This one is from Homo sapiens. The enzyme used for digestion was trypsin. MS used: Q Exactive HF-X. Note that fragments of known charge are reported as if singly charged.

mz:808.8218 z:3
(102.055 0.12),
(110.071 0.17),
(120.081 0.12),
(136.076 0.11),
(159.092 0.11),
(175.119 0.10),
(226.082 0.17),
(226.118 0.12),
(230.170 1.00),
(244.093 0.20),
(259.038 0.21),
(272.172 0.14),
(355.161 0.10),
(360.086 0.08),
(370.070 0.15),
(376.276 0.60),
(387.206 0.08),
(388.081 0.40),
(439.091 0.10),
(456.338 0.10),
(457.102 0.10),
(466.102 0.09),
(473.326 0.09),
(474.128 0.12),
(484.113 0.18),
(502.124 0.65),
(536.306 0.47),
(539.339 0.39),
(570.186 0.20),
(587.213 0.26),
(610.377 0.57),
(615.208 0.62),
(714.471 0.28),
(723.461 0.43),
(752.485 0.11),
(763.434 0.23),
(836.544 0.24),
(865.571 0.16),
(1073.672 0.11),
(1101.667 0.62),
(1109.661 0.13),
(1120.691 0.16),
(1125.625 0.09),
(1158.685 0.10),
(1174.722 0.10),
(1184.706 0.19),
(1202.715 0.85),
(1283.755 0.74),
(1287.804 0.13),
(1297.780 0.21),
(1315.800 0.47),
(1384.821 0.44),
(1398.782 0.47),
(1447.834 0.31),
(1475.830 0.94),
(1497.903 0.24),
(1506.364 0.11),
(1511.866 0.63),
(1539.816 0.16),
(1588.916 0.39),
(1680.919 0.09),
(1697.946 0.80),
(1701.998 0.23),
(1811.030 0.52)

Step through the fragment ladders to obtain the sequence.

From precursor m/z 808.8218 and charge 3+, the neutral mass comes to 2423.444 Da.

y ladder, starting at 19.018 for water plus a proton, read from the C-terminus:
y1 376.276: +357.258 = K(+229.16)
y2 539.339: +163.063 = Y
y3 610.377: +71.038 = A
y4 723.461: +113.084 = L/I
y5 836.544: +113.083 = L/I
y7 1109.661: +273.117 = a mass that would fit C(+57.02) + L/I, or S + W
From the final y ion to the full peptide (MH+): 1314.79 = a gap, not read here

Starting from a proton (1.007), the b series reads from the N-terminus:
b(n) 1101.667: +1100.660 = a gap, not read here
b(n) 1202.715: +101.048 = T
b(n) 1315.800: +113.085 = L/I
b(n) 1475.830: +160.030 = C(+57.02)
b(n) 1588.916: +113.086 = L/I
b(n) 1701.998: +113.082 = L/I

Together the steps give [1100.660 Da]TLC(+57.02)LLLAYK(+229.16), with each open stretch written as its mass. Leu and Ile weigh the same, so both are written L.

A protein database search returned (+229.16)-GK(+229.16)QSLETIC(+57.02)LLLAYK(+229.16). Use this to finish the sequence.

Gap 1100.660 -> (+229.16)-GK(+229.16)QSLE (1100.660)
The whole peptide comes to 2423.443 Da, against 2423.444 measured.

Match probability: 99%
Ion assignments:
mz,ion
230.17,cleaved tag
1475.83,b9
1202.72,b7
1101.67,b6
376.28,y1
610.38,y3
1315.80,b8
723.46,y4
1588.92,b10
539.34,y2
1447.83,a9
836.54,y5
1702.00,b11
1297.78,b8-H2O
1184.71,b7-H2O
1109.66,y7
1287.80,a8
102.06,imm E
1073.67,a6
136.08,imm Y
1174.72,a7
387.21,internal IC(+57.02)L